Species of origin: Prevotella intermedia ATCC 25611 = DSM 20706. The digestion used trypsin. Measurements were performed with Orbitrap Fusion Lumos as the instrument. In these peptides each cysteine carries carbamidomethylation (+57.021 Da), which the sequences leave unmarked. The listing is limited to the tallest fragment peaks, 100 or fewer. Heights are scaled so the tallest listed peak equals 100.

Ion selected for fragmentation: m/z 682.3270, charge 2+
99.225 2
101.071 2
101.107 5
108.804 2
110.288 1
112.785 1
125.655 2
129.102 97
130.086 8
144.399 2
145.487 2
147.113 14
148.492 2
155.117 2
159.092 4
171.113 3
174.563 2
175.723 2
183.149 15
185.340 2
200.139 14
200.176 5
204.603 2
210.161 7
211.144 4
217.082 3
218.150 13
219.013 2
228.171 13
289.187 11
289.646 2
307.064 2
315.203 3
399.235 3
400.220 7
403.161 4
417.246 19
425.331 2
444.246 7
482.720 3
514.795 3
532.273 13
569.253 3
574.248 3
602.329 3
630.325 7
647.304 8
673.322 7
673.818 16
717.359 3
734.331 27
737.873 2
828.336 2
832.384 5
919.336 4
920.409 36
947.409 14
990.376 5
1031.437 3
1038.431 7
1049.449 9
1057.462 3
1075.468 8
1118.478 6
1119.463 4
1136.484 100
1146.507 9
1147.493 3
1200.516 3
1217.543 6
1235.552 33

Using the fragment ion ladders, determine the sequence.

Since the precursor at m/z 682.3270 has charge 2+, its neutral mass is 1362.639 Da.

y ladder (C-terminus first), start = water + proton (19.018):
y1 147.113: +128.095 = K
y2 218.150: +71.037 = A
y3 289.187: +71.037 = A
y4 417.246: +128.059 = Q
y5 532.273: +115.027 = D
y6 647.304: +115.031 = D
y7 734.331: +87.027 = S
y8 920.409: +186.078 = W
y9 1049.449: +129.040 = E
y10 1136.484: +87.035 = S
y11 1235.552: +99.068 = V
MH+ minus the last y ion: 128.09 = K

b ladder, read from the N-terminal end, beginning with a proton (1.007):
b2 228.171: +227.164 = a gap that fits K + V (order open)
b3 315.203: +87.032 = S
b4 444.246: +129.043 = E
b5 630.325: +186.079 = W
b6 717.359: +87.034 = S
b7 832.384: +115.025 = D
b8 947.409: +115.025 = D
b9 1075.468: +128.059 = Q
b10 1146.507: +71.039 = A
b11 1217.543: +71.036 = A
What is left from the last b ion to MH+ less water: 128.09 = K

The peptide KVSEWSDDQAAK is the match, with a theoretical mass of 1362.642 Da.

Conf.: high, 99%
Fragment matches: 101.071: imm Q, 101.107: a1, 129.102: y1-H2O, 130.086: y1-NH3, 147.113: y1, 159.092: imm W, 200.139: y2-H2O, 200.176: a2, 210.161: b2-H2O, 211.144: b2-NH3, 217.082: SE internal, 218.150: y2, 228.171: b2, 289.187: y3, 315.203: b3, 399.235: y4-H2O, 400.220: y4-NH3, 403.161: SEW internal, 417.246: y4, 444.246: b4, 532.273: y5, 602.329: a5, 630.325: b5, 647.304: y6, 673.322: prec-H2O 2+, 673.818: prec-NH3 2+, 717.359: b6, 734.331: y7, 832.384: b7, 920.409: y8, 947.409: b8, 1031.437: y9-H2O, 1049.449: y9, 1057.462: b9-H2O, 1075.468: b9, 1118.478: y10-H2O, 1119.463: y10-NH3, 1136.484: y10, 1146.507: b10, 1200.516: b11-NH3, 1217.543: b11, 1235.552: y11